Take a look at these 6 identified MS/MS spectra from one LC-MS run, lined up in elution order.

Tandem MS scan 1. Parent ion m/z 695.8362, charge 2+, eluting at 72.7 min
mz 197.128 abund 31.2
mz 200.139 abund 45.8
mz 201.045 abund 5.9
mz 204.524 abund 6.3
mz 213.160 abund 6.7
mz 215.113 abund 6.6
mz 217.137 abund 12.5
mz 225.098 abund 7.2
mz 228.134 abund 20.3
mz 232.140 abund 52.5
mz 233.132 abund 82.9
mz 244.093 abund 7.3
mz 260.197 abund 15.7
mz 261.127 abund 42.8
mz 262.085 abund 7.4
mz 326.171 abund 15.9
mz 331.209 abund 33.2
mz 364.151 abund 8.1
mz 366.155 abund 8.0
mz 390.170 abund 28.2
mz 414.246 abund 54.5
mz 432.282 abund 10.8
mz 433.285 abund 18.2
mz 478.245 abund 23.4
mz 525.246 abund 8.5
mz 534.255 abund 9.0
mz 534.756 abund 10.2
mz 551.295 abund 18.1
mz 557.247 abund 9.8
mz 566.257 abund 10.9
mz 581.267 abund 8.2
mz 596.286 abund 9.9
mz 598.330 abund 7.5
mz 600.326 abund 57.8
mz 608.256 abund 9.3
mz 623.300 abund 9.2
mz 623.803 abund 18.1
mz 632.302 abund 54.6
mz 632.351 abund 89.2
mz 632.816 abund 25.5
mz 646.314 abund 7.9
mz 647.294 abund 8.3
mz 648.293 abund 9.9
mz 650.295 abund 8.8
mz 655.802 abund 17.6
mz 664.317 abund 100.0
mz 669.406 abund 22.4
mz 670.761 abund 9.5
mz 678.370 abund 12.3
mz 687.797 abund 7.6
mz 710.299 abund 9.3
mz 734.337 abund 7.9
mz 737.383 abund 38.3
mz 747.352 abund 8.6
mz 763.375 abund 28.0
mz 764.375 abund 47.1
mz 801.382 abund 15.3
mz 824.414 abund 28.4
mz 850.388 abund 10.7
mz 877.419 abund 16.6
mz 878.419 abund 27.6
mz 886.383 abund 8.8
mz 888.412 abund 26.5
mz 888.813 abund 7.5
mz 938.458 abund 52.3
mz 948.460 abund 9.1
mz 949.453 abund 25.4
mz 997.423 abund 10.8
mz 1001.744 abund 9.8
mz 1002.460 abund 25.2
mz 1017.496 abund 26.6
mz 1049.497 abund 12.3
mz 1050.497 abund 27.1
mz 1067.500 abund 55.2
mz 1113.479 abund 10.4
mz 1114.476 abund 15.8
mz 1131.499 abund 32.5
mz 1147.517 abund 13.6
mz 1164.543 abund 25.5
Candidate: NLNTANPDQFTR (90%)
Protein match: NurA domain-containing protein (CT1914, Q8KB75); Taxon: Chlorobaculum tepidum; Residues whose order the peaks leave open: N1-L2, P7-D8, Q9-R12
Peak annotations: 200.139 a2, 763.375 y6, 228.134 b2, 551.295 y4, 877.419 y7, 1049.497 y9, 948.460 y8

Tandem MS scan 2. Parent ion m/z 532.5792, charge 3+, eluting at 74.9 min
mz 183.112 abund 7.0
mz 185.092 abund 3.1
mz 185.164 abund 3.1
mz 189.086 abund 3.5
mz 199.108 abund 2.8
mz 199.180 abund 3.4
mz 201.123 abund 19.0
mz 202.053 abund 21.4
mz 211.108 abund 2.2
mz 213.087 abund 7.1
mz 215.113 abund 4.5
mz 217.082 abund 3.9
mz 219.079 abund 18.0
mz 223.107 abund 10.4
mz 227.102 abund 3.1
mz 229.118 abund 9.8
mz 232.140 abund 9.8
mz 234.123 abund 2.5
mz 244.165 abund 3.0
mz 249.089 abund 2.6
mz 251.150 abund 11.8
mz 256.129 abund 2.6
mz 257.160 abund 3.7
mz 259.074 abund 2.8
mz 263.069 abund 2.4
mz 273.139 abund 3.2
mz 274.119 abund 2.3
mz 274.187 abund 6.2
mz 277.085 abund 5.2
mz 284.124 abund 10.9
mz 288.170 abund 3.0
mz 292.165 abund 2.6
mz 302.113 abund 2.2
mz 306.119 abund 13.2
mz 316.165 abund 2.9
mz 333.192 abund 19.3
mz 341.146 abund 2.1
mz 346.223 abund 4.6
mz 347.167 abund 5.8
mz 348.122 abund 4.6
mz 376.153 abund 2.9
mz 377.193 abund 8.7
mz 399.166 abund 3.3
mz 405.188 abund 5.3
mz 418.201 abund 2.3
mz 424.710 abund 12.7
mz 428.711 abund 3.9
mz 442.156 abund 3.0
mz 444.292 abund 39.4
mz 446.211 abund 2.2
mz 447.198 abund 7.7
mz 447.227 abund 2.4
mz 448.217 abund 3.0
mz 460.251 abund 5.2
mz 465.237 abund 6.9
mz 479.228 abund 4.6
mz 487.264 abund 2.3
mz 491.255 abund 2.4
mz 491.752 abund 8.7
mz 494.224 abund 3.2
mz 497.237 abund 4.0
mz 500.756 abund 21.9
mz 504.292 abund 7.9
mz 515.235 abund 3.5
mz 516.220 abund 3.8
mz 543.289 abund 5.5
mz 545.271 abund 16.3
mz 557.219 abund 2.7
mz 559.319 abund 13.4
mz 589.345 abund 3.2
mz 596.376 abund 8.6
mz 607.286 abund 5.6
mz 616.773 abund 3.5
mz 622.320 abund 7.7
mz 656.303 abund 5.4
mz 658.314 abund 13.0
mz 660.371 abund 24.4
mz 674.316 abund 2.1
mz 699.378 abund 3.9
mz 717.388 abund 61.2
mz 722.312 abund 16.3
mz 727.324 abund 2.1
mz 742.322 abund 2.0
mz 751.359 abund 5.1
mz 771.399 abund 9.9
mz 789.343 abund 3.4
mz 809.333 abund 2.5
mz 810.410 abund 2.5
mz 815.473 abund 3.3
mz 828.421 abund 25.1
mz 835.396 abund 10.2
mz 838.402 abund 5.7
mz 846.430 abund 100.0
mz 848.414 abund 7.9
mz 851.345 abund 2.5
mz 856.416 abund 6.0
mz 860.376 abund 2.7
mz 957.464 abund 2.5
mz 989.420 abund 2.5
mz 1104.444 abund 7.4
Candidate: LSYKDEADEPDWK (90%)
Protein match: DNA-directed RNA polymerase subunit beta (rpoB, Q8KG15); Taxon: Chlorobaculum tepidum; Residues whose order the peaks leave open: L1-S2, W12-K13
Peak annotations: 333.192 y2, 201.123 b2, 545.271 y4, 1104.444 y9, 183.112 b2-18, 656.303 y5-18, 616.773 y10^2+, 789.343 y6, 273.139 y4^2+, 448.217 y3, 316.165 y2-17, 860.376 y7, 989.420 y8, 674.316 y5
Probably mixed in: EVIDM[Oxidation]LDGR/2 at m/z 532.26, with 229.118 b2, 232.140 y2, 347.167 y3, 460.251 y4, 607.286 y5, 722.312 y6, 835.396 y7

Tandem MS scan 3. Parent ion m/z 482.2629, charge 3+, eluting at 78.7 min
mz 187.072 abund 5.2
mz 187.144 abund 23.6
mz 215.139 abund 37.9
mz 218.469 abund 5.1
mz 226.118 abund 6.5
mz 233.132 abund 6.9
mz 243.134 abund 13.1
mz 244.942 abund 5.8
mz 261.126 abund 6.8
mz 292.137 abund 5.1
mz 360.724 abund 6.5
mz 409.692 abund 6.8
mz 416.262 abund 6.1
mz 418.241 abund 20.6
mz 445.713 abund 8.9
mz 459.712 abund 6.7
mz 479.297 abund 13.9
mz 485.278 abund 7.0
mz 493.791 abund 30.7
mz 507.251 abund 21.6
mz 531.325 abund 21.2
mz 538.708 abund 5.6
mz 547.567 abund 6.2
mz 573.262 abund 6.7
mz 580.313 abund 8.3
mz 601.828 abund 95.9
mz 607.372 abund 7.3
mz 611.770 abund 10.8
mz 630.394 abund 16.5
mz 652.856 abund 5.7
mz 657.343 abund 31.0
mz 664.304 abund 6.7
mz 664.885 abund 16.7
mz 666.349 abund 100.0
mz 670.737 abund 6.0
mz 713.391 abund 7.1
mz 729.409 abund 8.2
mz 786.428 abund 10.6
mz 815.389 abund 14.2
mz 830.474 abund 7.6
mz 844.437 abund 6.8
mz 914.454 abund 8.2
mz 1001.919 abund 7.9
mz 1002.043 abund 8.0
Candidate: IETDRAEVLSGVR (99%)
Protein match: Chorismate synthase (aroC, Q8KCI9); Taxon: Chlorobaculum tepidum; Residues whose order the peaks leave open: T3-D4, A6-E7, S10-R13
Peak annotations: 666.349 y12^2+, 601.828 y11^2+, 215.139 a2, 657.343 y12-18^2+, 493.791 y9^2+, 531.325 y5, 418.241 y4, 630.394 y6, 815.389 b7, 243.134 b2, 914.454 b8, 830.474 y8, 485.278 y9-17^2+

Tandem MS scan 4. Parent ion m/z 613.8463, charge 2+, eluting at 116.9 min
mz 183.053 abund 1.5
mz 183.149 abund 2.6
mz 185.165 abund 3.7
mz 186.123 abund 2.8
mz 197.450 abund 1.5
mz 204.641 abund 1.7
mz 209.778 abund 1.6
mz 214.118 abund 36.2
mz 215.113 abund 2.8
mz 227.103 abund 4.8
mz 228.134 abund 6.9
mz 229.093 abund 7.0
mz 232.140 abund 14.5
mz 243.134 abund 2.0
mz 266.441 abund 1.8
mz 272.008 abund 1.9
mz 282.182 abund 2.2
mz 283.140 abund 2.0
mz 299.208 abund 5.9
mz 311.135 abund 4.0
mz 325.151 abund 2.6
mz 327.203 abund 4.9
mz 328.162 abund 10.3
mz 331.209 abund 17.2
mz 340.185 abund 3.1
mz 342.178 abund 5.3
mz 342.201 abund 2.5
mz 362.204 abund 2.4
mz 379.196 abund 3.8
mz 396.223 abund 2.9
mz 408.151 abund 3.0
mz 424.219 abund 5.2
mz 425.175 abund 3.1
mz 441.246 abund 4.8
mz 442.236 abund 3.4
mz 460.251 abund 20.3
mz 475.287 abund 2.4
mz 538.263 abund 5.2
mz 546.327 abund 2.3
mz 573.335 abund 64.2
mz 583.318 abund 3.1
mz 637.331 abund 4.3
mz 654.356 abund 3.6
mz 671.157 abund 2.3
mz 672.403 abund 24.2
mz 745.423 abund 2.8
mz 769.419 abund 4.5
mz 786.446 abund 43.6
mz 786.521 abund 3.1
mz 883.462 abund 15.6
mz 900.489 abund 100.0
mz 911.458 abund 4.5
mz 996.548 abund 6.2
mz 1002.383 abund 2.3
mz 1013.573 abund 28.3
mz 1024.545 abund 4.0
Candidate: GGVINNVLEVGR (99%)
Protein match: Small ribosomal subunit protein bS6 (rpsF, Q8KAM1); Taxon: Chlorobaculum tepidum; Residues whose order the peaks leave open: G1-V3, G11-R12
Peak annotations: 900.489 y8, 573.335 y5, 786.446 y7, 214.118 b3, 1013.573 y9, 672.403 y6, 460.251 y4, 331.209 y3, 883.462 y8-17, 232.140 y2, 328.162 NNV internal, 229.093 NN internal, 228.134 IN internal, 996.548 y9-17, 299.208 a4, 342.178 INN internal, 424.219 b5-17, 538.263 b6-17, 327.203 b4, 441.246 b5, 769.419 y7-17, 637.331 b7-17, 654.356 b7, 442.236 y4-18, 186.123 a3, 215.113 y2-17, 342.201 VLE internal, 243.134 LE internal

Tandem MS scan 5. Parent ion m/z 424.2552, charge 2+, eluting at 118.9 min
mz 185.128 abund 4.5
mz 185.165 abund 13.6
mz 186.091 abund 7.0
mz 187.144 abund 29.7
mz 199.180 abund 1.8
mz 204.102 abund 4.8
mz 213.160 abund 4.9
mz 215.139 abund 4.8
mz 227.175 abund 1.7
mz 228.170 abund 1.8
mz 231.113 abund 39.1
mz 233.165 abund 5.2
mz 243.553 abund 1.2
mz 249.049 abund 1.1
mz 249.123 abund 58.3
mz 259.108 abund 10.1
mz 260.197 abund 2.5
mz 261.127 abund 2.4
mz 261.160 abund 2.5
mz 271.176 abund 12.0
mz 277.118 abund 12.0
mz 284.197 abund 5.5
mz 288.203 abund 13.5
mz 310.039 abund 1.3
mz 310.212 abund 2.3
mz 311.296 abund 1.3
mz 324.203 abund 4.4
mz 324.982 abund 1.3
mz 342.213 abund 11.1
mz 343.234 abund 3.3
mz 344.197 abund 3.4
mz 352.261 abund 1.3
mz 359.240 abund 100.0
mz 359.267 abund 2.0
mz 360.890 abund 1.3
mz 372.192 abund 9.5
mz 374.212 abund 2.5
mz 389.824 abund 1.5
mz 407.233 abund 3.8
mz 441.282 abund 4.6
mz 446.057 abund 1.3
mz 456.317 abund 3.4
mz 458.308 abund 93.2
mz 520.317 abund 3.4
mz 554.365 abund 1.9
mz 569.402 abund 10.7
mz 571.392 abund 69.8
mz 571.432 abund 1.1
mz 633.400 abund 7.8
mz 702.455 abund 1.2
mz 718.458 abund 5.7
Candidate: EFLVALR (99%)
Protein match: Glutamate-1-semialdehyde 2,1-aminomutase (hemL, Q8KAQ7); Taxon: Chlorobaculum tepidum; Residues whose order the peaks leave open: L6-R7
Peak annotations: 359.240 y3, 458.308 y4, 571.392 y5, 249.123 a2, 185.165 LV-28 internal, 288.203 y2, 277.118 b2, 271.176 y2-17, 342.213 y3-17, 259.108 b2-18, 372.192 b3-18, 718.458 y6, 284.197 LVA internal, 233.165 FL-28 internal, 213.160 LV internal, 441.282 y4-17, 185.128 AL internal, 261.160 FL internal, 554.365 y5-17

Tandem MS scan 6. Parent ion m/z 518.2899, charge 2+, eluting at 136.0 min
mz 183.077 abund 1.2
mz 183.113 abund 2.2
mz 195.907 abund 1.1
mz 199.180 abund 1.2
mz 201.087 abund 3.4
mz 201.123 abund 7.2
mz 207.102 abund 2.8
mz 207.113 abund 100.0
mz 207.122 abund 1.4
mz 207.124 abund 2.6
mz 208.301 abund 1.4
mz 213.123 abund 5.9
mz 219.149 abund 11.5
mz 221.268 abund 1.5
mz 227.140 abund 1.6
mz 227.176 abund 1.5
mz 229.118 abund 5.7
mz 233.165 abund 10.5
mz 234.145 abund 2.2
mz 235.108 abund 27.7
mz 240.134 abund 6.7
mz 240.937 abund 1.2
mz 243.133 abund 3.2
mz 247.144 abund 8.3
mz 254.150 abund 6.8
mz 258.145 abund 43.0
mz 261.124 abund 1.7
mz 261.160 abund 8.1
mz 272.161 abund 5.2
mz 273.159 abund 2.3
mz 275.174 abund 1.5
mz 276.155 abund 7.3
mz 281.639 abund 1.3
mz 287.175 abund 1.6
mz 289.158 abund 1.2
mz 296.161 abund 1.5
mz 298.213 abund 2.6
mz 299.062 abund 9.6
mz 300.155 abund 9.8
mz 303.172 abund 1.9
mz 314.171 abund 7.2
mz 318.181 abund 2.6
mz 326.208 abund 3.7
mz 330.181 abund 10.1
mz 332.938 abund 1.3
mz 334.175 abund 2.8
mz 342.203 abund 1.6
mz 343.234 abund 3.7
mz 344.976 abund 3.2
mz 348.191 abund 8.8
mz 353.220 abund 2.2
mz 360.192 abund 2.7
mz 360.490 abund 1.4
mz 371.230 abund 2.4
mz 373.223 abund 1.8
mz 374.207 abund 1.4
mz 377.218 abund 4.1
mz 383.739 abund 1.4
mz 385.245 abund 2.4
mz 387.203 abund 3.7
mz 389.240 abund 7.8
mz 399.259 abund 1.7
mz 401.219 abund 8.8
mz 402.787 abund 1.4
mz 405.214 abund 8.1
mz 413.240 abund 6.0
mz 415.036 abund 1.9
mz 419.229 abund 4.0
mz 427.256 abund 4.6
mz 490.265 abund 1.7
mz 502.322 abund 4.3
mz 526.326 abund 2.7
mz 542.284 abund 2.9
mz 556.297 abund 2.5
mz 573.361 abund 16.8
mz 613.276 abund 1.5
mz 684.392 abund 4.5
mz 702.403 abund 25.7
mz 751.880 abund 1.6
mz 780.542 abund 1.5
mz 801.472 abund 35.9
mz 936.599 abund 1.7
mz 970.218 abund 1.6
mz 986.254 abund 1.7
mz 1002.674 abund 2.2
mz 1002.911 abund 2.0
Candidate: SFVEALLEK (99%)
Protein match: Signal recognition particle receptor FtsY (ftsY, Q8KFX0); Taxon: Chlorobaculum tepidum; Residues whose order the peaks leave open: S1-F2, E8-K9
Peak annotations: 207.113 a2, 258.145 y2-18, 801.472 y7, 235.108 b2, 702.403 y6, 573.361 y5, 219.149 FV-28 internal, 300.155 VEA internal, 247.144 FV internal, 389.240 y3, 276.155 y2, 201.123 VE-28 internal, 314.171 EAL internal, 413.240 VEAL internal, 229.118 VE internal, 427.256 EALL internal, 684.392 y6-18, 502.322 y4, 201.087 EA internal, 243.133 LE internal, 334.175 b3, 298.213 ALL internal, 371.230 y3-18, 296.161 EAL-18 internal, 227.176 LL internal, 183.077 EA-18 internal, 199.180 LL-28 internal

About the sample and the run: The sample was sourced from Chlorobaculum tepidum TLS. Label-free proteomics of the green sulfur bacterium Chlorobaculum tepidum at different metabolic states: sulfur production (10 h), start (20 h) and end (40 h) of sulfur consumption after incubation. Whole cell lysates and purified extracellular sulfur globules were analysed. The sample: material: whole cell lysate; time: 40 hours post incubation. Protease for the digest: trypsin. Frag. method: HCD.